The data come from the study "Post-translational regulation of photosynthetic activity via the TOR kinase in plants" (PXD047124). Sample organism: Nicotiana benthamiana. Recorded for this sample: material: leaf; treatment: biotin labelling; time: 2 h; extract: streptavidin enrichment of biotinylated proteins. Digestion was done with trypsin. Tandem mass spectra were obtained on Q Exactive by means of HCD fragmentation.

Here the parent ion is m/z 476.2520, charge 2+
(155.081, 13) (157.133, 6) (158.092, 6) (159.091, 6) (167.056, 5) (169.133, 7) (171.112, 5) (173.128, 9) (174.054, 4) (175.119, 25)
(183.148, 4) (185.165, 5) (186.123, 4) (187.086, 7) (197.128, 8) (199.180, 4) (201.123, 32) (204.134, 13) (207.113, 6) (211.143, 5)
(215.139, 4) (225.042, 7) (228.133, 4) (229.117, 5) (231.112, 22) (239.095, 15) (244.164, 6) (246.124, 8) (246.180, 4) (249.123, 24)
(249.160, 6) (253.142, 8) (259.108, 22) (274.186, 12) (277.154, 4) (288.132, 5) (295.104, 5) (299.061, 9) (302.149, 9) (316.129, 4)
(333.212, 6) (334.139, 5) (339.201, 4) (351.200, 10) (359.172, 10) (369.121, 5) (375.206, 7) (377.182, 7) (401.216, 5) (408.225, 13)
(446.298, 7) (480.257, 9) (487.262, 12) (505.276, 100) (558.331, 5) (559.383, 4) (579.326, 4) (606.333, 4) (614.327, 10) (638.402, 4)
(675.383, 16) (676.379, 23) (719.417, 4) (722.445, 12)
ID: EFGLPGFGK
Conf.: 99%
PTMs: none | Elemental formula: C46H66N10O12 | Error: +3.4 ppm | Explained intensity: 37% | Backbone bonds with an ion: 6 of 8 | Precursor neutral mass: 950.489 Da
Fragment matches: 204.134 -> y2 | 351.200 -> y3 | 408.225 -> y4 | 505.276 -> y5 | 253.142 -> y5^2 | 675.383 -> y7 | 334.139 -> b3 | 186.123 -> y2-H2O | 259.108 -> b2-H2O | 316.129 -> b3-H2O | 249.123 -> a2 | 302.149 -> int. PGF | 359.172 -> int. PGFG